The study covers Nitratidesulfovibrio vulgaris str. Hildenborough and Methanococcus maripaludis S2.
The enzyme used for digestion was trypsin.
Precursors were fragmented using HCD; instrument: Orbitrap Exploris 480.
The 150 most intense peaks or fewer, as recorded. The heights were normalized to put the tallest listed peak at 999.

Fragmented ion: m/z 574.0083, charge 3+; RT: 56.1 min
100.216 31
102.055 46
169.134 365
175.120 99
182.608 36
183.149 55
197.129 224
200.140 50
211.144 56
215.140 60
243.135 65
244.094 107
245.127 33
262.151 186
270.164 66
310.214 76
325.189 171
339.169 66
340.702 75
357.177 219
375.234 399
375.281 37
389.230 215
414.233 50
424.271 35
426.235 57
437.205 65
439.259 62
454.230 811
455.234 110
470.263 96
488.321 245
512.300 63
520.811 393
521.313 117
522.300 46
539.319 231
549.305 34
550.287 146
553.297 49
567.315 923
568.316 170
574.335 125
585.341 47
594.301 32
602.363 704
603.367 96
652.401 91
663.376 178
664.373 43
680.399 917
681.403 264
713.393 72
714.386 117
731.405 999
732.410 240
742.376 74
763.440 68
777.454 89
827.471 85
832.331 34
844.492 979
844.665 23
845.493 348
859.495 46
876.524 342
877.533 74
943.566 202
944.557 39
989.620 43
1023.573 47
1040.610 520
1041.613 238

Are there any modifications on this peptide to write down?
No reportable modification.

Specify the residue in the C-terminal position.
That is arginine (R).

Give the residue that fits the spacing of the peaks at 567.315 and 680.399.
A residue mass of 113.084, that of leucine or isoleucine (L/I), matches the observed gap of 113.084.

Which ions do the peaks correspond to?
imm E = 102.055, internal PV-CO = 169.134, y1 = 175.120, a2 = 183.149, internal PV = 197.129, b2 = 211.144, internal EI-CO = 215.140, internal EI = 243.135, internal NE = 244.094, y2-NH3 = 245.127, y2 = 262.151, internal IPV = 310.214, b3 = 325.189, internal LNE-H2O = 339.169, internal LNE = 357.177, y3 = 375.234, y7-NH3++ = 414.233, a4 = 426.235, b4-NH3 = 437.205, internal PVIE = 439.259, b4 = 454.230, b4 M+1 = 455.234, internal LNEI = 470.263, y4 = 488.321, y9-NH3++ = 512.300, y9++ = 520.811, y9++ M+1 = 521.313, a5 = 539.319, b5-H2O = 549.305, b5-NH3 = 550.287, internal PVIEN = 553.297, b5 = 567.315, b5 M+1 = 568.316, y5-NH3 = 585.341, y5 = 602.363, y5 M+1 = 603.367, a6 = 652.401, b6-NH3 = 663.376, b6 = 680.399, b6 M+1 = 681.403, y6-H2O = 713.393, y6-NH3 = 714.386, y6 = 731.405, y6 M+1 = 732.410, b7 = 777.454, y7-NH3 = 827.471, y7 = 844.492, y7 M+1 = 845.493, b8-NH3 = 859.495, b8 = 876.524, b8 M+1 = 877.533, y8 = 943.566, y9-NH3 = 1023.573, y9 = 1040.610, y9 M+1 = 1041.613

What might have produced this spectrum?
PLNEIIPVIENLISR (confidence 0.99)

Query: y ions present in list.
y1, y2, y3, y4, y5, y6, y7, y8 and y9.

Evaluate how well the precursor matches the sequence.
The mass error is +5.8 ppm, as the calculated m/z is 574.0050.

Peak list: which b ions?
b2, b3, b4, b5, b6, b7 and b8.

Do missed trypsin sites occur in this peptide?
None were missed.